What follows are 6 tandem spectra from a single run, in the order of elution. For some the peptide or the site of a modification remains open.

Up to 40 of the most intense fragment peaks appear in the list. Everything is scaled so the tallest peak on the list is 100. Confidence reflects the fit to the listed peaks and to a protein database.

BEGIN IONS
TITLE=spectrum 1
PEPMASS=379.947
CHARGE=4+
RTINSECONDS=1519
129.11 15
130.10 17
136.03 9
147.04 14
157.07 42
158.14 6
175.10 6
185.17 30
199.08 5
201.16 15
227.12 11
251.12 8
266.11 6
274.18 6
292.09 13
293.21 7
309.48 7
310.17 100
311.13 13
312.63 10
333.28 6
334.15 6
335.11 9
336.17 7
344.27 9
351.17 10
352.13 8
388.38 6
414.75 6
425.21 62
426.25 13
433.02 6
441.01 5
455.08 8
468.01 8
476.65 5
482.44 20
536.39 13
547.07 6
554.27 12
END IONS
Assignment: ALEHK[Carbamidomethyl]VDLEDYK (speculative); alternatively ALEH[Carbamidomethyl]KVDLEDYK (speculative); alternatively ALEHKVD[Carbamidomethyl]LEDYK (speculative); alternatively ALE[Carbamidomethyl]HKVDLEDYK (speculative)
Too few site-determining ions to place the modification firmly.
Fragment annotation (top candidate): 129.11 (y1-18), 130.10 (y1-17), 136.03 (Y immonium), 147.04 (y1), 157.07 (a2), 185.17 (b2), 310.17 (y2), 334.15 (y5^2+), 425.21 (y3), 426.25 (y3 13C), 482.44 (b8^2+), 554.27 (y4)

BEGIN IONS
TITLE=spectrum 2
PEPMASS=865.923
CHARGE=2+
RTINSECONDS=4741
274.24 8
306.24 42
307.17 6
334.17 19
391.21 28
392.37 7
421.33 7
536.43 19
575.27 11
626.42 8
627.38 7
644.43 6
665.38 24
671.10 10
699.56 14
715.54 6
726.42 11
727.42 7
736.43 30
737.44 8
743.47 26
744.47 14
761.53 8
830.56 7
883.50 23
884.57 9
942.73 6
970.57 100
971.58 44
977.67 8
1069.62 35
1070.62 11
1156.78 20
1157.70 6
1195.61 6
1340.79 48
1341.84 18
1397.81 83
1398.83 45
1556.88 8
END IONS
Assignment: [Carbamidomethyl]-LYGPSSVSFAEDFVR (fair)
Fragment annotation: 274.24 (y2), 306.24 (a2), 334.17 (b2), 391.21 (b3), 392.37 (b3 13C), 421.33 (y3), 536.43 (y4), 575.27 (b5), 644.43 (b6-18), 665.38 (y5), 671.10 (y12^2+), 699.56 (y13^2+), 736.43 (y6), 737.44 (y6 13C), 743.47 (b7-18), 744.47 (b7-18 13C), 761.53 (b7), 830.56 (b8-18), 883.50 (y7), 884.57 (y7 13C), 970.57 (y8), 971.58 (y8 13C), 977.67 (b9-18), 1069.62 (y9), 1070.62 (y9 13C), 1156.78 (y10), 1157.70 (y10 13C), 1195.61 (b11), 1340.79 (y12), 1341.84 (y12 13C), 1397.81 (y13), 1398.83 (y13 13C), 1556.88 (b14)

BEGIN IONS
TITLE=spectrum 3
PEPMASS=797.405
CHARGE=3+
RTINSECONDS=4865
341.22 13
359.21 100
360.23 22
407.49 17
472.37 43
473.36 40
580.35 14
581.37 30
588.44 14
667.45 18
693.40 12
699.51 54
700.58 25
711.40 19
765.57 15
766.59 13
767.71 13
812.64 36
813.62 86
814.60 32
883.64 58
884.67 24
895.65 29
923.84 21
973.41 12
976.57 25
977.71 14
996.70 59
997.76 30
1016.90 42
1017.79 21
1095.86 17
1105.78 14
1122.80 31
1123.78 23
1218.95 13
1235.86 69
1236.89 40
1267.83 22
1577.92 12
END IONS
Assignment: TGTVSVVC[Carbamidomethyl]LVNDFYPKDINVK, carrying a sodium ion in place of a proton (+21.982 Da) at an undetermined site (good)
From protein: Ig-like domain-containing protein (JEQ12_013893, A0A836A6X3)
Fragment annotation: 341.22 (b4-18), 359.21 (b4), 407.49 (y7^2+), 588.44 (y5), 711.40 (y18^3+), 813.62 (y7), 814.60 (y7 13C), 923.84 (y15^2+), 973.41 (y16^2+), 976.57 (y8), 977.71 (y8 13C), 1016.90 (y17^2+), 1105.78 (y9-18), 1122.80 (b20^2+), 1267.83 (b12), 1577.92 (b14)

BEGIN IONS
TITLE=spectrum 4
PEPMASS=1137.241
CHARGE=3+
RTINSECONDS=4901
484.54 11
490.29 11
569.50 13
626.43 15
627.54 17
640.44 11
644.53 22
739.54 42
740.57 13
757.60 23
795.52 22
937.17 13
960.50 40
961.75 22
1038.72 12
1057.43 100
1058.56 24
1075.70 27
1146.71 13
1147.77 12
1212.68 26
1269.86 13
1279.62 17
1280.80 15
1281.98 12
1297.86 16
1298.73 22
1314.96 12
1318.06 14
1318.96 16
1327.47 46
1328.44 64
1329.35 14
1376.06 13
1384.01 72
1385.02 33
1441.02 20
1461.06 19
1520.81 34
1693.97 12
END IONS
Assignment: ATVVC[Carbamidomethyl]LINDFYPGSVN[Deamidated]VVWKADGSTINQNVK (fair); alternatively ATVVC[Carbamidomethyl]LIN[Deamidated]DFYPGSVNVVWKADGSTINQNVK (speculative)
Too few site-determining ions to place the modification firmly.
Fragment annotation (top candidate): 626.43 (b6-18), 644.53 (b6), 739.54 (b7-18), 740.57 (b7-18 13C), 757.60 (b7), 937.17 (y17^2+), 960.50 (y9 or y26^3+), 1057.43 (y20^2+), 1075.70 (y10), 1146.71 (y11), 1147.77 (y11 13C), 1212.68 (y22^2+), 1297.86 (b24^2+), 1327.47 (y24^2+), 1384.01 (y25^2+), 1461.06 (y13)

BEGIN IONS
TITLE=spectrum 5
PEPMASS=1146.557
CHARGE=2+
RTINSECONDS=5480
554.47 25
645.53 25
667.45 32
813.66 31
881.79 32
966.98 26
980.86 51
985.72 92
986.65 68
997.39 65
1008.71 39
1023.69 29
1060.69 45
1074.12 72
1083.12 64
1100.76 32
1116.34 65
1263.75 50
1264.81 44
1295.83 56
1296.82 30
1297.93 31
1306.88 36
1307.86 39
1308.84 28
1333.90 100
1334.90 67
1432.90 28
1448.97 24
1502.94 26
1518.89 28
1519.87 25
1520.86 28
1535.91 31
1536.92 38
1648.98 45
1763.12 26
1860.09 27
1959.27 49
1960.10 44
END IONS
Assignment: ATVVC[Carbamidomethyl]LISDFYPGSVNVVWK with a calcium ion in place of two protons (+37.947 Da); the site is not settled (tentative)
Fragment annotation: 645.53 (y5), 813.66 (y7-18), 881.79 (y15^2+), 985.72 (y9), 986.65 (y9 13C), 1060.69 (y18^2+), 1295.83 (y11), 1296.82 (y11 13C), 1307.86 (b11), 1308.84 (b11 13C), 1448.97 (y12), 1518.89 (y13-17), 1519.87 (y13-17 13C), 1520.86 (a14), 1535.91 (y13), 1648.98 (y14)

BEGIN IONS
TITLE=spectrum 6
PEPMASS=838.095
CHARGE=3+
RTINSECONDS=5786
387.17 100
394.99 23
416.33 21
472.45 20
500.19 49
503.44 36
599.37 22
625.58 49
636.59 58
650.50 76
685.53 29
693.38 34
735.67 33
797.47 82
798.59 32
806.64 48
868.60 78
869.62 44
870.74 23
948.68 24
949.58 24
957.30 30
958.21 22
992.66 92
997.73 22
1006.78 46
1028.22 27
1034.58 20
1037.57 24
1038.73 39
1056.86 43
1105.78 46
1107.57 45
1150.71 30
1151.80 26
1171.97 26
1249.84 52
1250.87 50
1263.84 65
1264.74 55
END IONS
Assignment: GIETGAEDLEILPNGLAFFSAGLR with a sodium ion in place of a proton (+21.982 Da); the site is not settled (good)
Fragment annotation: 416.33 (y4), 503.44 (y5), 625.58 (y12^2+), 650.50 (y6), 797.47 (y7), 798.59 (y7 13C), 868.60 (y8), 869.62 (y8 13C), 992.66 (y18^2+), 1028.22 (y19^2+), 1037.57 (b10), 1038.73 (y10), 1056.86 (y20^2+), 1150.71 (b11), 1151.80 (b11 13C), 1171.97 (y22^2+), 1249.84 (y12), 1250.87 (y12 13C), 1263.84 (b12), 1264.74 (b12 13C)

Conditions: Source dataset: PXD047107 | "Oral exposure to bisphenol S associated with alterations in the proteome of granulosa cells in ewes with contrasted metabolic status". This sample is of Ovis aries origin. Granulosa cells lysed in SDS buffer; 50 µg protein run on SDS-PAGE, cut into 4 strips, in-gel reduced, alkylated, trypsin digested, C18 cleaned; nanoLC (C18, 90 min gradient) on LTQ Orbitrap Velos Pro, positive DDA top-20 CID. Recorded for this sample: strain: Ile-de-France; material: granulosa cells from preovulatory follicles; fraction: gel band 3. Proteolysis: trypsin. MS/MS acquired on LTQ Orbitrap Velos. Low-resolution MS/MS; allow 0.5 m/z on fragment masses.